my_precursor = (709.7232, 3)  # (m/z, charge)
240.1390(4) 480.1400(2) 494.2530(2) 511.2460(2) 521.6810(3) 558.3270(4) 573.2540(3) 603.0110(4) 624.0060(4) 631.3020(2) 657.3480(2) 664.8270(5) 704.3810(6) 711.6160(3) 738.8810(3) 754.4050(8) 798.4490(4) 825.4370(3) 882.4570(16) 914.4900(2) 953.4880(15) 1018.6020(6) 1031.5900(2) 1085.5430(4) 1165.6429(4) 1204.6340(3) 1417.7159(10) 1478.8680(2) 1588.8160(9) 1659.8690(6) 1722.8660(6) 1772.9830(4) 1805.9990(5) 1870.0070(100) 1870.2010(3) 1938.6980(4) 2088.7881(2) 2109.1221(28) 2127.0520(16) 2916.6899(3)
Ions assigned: y_9 = 1018.6020, y_10 = 1165.6429, y_13 = 1588.8160, y_14 = 1659.8690, y_15 = 1772.9830, y_16 = 1870.0070, y_16^3 = 624.0060, y_16-CH4SO = 1805.9990, b_2-H2O = 240.1390, b_7-NH3 = 798.4490, b_15-NH3 = 1722.8660, internal-PLALY = 558.3270
Top hit: EKPLALYM(ox)FSSNDKVIKK
Reliability: probable
Formula: C97H159N23O28S; Error: +1.5 ppm; Share of listed intensity explained: 49%; Protein match: Aldehyde dehydrogenase, dimeric NADP-preferring (ALDH3A1, P30838); Protein positions: 359-376; Observed mass: 2126.148 Da; Order not shown by the fragments: E1-K2, L6-M8, S10-K18

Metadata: Sample species: Homo sapiens. Conditions of this sample: material: esophageal biopsy. Digestion protease: trypsin. The instrument in this experiment was timsTOF Pro 2.